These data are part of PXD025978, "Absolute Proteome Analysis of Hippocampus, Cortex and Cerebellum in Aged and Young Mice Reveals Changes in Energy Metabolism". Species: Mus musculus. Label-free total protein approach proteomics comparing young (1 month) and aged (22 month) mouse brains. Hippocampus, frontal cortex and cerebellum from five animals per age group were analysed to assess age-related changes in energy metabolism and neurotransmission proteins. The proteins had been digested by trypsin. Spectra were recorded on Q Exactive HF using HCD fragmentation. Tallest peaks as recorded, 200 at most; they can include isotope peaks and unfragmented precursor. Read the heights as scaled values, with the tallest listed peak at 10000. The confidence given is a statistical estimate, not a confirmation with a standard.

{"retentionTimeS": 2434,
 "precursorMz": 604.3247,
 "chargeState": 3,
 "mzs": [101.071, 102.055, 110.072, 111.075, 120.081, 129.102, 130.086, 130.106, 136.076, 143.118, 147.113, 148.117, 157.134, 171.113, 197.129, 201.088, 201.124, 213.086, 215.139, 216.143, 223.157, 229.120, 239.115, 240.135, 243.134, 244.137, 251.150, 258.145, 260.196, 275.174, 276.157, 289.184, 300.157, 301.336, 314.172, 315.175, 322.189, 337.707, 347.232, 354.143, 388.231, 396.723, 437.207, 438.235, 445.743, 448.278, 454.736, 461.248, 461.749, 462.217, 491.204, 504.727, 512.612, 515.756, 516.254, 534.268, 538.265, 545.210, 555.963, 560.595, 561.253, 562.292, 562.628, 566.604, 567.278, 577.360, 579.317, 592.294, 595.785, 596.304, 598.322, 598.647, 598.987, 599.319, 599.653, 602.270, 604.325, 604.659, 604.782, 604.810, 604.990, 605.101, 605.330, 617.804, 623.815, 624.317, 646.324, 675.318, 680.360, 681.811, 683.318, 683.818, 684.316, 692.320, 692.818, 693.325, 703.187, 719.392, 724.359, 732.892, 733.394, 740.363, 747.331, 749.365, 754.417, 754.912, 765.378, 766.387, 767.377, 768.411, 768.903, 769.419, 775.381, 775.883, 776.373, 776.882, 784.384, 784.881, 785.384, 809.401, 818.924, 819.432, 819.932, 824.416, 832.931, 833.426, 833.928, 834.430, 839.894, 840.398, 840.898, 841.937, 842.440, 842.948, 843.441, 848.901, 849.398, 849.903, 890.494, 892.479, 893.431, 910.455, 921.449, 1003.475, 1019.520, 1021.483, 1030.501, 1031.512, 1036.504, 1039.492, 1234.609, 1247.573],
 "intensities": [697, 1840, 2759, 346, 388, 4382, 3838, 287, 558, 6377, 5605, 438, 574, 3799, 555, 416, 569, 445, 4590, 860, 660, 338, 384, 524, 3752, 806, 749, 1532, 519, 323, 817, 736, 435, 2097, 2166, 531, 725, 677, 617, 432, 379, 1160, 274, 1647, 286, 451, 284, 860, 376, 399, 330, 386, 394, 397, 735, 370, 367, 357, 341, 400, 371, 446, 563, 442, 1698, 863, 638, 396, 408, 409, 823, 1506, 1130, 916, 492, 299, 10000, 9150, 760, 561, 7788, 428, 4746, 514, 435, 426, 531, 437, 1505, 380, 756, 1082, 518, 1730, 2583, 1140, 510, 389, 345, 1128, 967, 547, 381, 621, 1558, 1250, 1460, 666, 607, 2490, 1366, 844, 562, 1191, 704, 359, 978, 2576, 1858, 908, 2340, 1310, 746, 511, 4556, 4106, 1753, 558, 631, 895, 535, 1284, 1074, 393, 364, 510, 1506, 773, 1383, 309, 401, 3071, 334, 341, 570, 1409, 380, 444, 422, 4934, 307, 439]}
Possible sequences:
  HLRAVPTDEARAFAEK	confident, 99%
PTMs: none
Calculated monoisotopic mass: 1809.9486 Da
Explained intensity: 44%
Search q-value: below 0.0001
Precursor neutral mass: 1809.952 Da
Fragment matches:
imm E: 102.055
imm H: 110.072
imm H iso1: 111.075
imm F: 120.081
y1-H2O+: 129.102
y1-NH3+: 130.086
y1-H2O+ iso1: 130.106
y1+: 147.113
y1+ iso1: 148.117
a2+: 223.157
b2+: 251.150
y2-H2O+: 258.145
y2+: 276.157
b5++: 289.184
b6++: 337.707
b7++: 388.231
y7++: 396.723
b8++: 445.743
y8++: 461.248
y8++ iso1: 461.749
b5+: 577.360
prec-H2O+++: 598.322
prec-NH3+++: 598.647
prec+++: 604.325
prec+++ iso1: 604.659
prec+++ iso2: 604.990
prec+++ iso3: 605.330
y11++: 617.804
b13++: 732.892
b13++ iso1: 733.394
b14++: 768.411
b15-NH3++: 824.416
b15++: 832.931
b15++ iso1: 833.426
b15++ iso2: 833.928
b15++ iso3: 834.430
b8+: 890.494
b9+: 1019.520
y9+: 1036.504
y11+: 1234.609
Probable co-eluting peptide: AVETELEYQK/2 at m/z 605.30, with b2+ 171.113, y2+ 275.174, b3+ 300.157, y3+ 438.235, y4+ 567.278, y5+ 680.360, y6+ 809.401, y7+ 910.455, y8+ 1039.492